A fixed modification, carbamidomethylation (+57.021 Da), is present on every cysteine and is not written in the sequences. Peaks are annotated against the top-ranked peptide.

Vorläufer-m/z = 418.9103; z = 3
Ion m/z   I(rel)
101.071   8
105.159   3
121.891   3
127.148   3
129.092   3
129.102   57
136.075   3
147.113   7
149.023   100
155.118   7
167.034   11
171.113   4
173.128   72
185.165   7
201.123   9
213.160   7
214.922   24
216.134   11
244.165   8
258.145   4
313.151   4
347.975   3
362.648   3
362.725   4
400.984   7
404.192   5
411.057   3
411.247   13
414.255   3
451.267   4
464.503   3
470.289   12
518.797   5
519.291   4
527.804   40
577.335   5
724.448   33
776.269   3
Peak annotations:
147.113  y1
244.165  y2
724.448  y6
362.725  y6^2+
470.289  y8^2+
527.804  y9^2+
577.335  y10^2+
201.123  b2
129.102  y1-H2O
518.797  y9-H2O^2+
519.291  y9-NH3^2+
173.128  a2
Top candidate: TVDSKPNRLPK
Confidence: 99%
Theoretical neutral mass: 1253.7092 Da | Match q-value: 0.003 | Protein: Protein GIS4 (GIS4, Q04233) | Organism: Saccharomyces cerevisiae

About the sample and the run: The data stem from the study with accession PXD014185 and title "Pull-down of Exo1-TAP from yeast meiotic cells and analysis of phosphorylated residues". Sample origin: Saccharomyces cerevisiae. The sample: strain: VBD2070; material: meiotic cells; genotype: ndt80 deletion, Exo1-TAP, inducible CDC5; treatment: CDC5 induction; time: 8 h 15 min in meiosis (1 h 15 min after CDC5 induction); medium: sporulation medium; extract: Exo1-TAP pull-down, excised gel band. Cleaved with trypsin. MS2 spectra: HCD, acquired on Q Exactive HF-X.